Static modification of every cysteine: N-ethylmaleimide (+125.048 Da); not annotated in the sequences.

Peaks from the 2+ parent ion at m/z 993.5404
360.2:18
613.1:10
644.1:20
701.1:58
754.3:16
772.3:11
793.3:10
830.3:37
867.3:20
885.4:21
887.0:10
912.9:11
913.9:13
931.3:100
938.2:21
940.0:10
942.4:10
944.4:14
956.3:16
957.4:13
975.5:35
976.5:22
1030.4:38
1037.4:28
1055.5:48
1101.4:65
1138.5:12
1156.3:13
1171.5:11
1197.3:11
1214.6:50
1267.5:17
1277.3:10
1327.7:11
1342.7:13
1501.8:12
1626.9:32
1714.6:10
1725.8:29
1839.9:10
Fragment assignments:
ion	m/z
y9	931.3
y11	1101.4
y7	701.1
y12	1214.6
b10	1055.5
y10	1030.4
y8	830.3
b16	1626.9
b17	1725.8
b10-H2O	1037.4
b8	885.4
b8-H2O	867.3
y6	644.1
y3	360.2
b12-H2O	1267.5
b7-H2O	754.3
b9	956.3
b11	1156.3
b13	1342.7
y15	1501.8
b11-H2O	1138.5
b7	772.3
y13	1327.7
b18	1839.9
Likeliest peptide: ELIESSIIAVTEGGNIVNK, 0.99
Mods: none
Molecular formula: C86H148N22O31
Calculated monoisotopic mass: 1985.0681 Da
Mass error: -0.9 ppm
Intensity explained: 76%
Cleavages seen: 12 of 18
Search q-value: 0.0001
Order not shown by the fragments: E1-E4, G14-I16

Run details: The digesting enzyme was trypsin. MS/MS on Orbitrap Fusion Lumos, fragmentation by CID. Expect fragment mass errors of up to 0.5 m/z.